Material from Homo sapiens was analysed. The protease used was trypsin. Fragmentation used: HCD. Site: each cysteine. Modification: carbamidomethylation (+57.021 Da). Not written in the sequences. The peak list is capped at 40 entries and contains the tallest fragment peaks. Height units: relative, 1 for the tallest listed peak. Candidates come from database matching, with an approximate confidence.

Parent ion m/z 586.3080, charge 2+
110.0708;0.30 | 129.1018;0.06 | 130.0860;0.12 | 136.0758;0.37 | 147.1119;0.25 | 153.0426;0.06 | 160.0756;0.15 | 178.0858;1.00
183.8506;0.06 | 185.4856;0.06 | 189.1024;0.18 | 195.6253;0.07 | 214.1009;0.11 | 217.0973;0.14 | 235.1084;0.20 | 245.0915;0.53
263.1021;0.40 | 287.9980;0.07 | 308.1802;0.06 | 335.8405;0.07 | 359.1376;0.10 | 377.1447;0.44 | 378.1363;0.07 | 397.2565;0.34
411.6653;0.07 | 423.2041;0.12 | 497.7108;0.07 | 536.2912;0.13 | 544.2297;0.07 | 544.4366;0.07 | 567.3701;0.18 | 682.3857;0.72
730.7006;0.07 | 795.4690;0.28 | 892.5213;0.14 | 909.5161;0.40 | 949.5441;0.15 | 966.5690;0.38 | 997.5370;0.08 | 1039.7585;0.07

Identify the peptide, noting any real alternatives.
[Acetyl]-YGNIDAVHLK
Match probability: 99%

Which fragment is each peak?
{"imm H": 110.07, "y1-H2O": 129.10, "y1-NH3": 130.09, "imm Y": 136.08, "y1": 147.11, "a1": 178.09, "a2": 235.11, "b2-H2O": 245.09, "b2": 263.10, "b3-H2O": 359.14, "b3": 377.14, "y3": 397.26, "y5": 567.37, "y6": 682.39, "y7": 795.47, "y8": 909.52}

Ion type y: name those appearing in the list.
y1, y3, y5, y6, y7 and y8.